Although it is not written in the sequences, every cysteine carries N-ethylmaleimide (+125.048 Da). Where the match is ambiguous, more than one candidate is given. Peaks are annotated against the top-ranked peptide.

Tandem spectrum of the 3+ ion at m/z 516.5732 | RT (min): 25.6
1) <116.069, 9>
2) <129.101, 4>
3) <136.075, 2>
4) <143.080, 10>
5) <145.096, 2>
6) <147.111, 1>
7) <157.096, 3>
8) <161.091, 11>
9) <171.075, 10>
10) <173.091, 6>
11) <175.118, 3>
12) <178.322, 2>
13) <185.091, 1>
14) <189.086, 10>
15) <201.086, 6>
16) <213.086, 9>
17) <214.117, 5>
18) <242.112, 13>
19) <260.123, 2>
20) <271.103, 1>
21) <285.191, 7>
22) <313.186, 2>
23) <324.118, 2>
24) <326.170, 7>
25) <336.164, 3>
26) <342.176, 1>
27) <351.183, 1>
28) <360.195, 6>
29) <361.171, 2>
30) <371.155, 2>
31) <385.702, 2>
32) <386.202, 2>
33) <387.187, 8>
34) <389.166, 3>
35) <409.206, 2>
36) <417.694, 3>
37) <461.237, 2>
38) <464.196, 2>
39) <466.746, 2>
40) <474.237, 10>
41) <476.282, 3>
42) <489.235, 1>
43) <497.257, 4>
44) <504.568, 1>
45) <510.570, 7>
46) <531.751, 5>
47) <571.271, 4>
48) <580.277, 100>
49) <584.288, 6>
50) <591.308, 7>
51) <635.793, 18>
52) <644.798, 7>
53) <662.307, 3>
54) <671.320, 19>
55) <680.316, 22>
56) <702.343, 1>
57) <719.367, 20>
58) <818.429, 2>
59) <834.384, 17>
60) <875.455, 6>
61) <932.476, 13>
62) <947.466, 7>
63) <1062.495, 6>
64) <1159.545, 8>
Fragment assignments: y1 +R at 175.118, y3 +GQ at 360.195, y4 +H at 497.257, y5 +S at 584.288, y6 +S at 671.320, y6^2+ at 336.164, y7 +Y at 834.384, y7^2+ at 417.694, y8 +L at 947.466, y8^2+ at 474.237, y9 +D at 1062.495, y9^2+ at 531.751, y10 +P at 1159.545, y10^2+ at 580.277, y11^2+ +E at 644.798, y12^2+ +A at 680.316, b2 +ST at 189.086, b3 +A at 260.123, b4 +E at 389.166, y10-18^2+ at 571.271, y11-18^2+ at 635.793, b2-18 at 171.075, b3-18 at 242.112, b4-18 at 371.155, a2 at 161.091, a4 at 361.171, p-18^3+ at 510.570, TA-28 internal at 145.096, TA internal at 173.091, PD-28 internal at 185.091, AE internal at 201.086, PD internal at 213.086, PDL internal at 326.170, PDLY internal at 489.235, immonium Y at 136.075
Assignment: STAEPDLYSSHGQR, confident
Chemical formula: C64H98N20O25; Theoretical neutral mass: 1546.7012 Da; Intensity explained: 74%; Precursor neutral mass: 1546.698 Da; Residues the ladder does not order: S1-T2, G12-Q13
Likely co-fragmented peptide: VGGVQDSTIR [z=2] - b2 at 157.096, b3 at 214.117, b4 at 313.186, y4 at 476.282, y5 at 591.308, y6 at 719.367, y7 at 818.429, y8 at 875.455, y9 at 932.476

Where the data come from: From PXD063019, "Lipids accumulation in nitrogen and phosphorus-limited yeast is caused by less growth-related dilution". The study's record names Yarrowia lipolytica and Rhodotorula toruloides. Recorded for this sample: strain: IFO0880; material: cells; method: label-free data-dependent acquisition, Orbitrap Fusion Lumos. Protein cleavage by trypsin. The experiment used HCD for fragmentation.